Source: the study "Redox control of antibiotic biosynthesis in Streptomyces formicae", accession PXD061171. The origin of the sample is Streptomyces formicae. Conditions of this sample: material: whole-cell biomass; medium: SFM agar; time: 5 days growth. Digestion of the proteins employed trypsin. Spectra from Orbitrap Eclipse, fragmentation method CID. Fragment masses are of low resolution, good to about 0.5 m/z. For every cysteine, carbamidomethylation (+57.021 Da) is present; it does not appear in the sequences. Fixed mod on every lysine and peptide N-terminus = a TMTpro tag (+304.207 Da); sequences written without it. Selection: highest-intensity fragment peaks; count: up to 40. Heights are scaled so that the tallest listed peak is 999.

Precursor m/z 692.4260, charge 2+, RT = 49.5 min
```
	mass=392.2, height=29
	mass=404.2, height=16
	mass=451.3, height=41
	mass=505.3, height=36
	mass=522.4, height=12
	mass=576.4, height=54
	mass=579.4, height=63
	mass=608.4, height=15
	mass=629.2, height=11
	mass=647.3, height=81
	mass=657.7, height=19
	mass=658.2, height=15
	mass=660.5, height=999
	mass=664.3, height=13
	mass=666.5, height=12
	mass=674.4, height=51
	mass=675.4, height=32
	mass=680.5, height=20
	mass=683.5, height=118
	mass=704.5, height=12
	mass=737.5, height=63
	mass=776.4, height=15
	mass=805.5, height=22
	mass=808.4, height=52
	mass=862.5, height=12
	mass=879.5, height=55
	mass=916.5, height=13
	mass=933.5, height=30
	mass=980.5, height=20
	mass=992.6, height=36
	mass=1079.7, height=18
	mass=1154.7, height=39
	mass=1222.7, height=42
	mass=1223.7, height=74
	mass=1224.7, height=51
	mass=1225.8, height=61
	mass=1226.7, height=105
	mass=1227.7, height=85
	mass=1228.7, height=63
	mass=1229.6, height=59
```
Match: SIAAGTGAK (0.99)
Modified residues: only the fixed ones
Molecular formula: C48[13C]14H108N12[15N]4O18
Monoisotopic mass: 1382.8379 Da
Mass error: -0.3 ppm
Explained intensity: 26%
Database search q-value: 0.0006
Source protein: Peptidase S8/S53 domain-containing protein (KY5_5080, A0A291QEW0)
Position in protein: 276-284
Species: Streptomyces formicae
Precursor neutral mass: 1382.837 Da
Termini: one end was not made by the enzyme
Residues the ladder does not order: none
Fragment ions: 392.2 (b1); 451.3 (y1); 522.4 (y2); 576.4 (b3); 579.4 (y3); 647.3 (b4); 683.5 (precursor-H2O^2+); 704.5 (b5); 737.5 (y5); 805.5 (b6); 808.4 (y6); 879.5 (y7); 933.5 (b8); 992.6 (y8)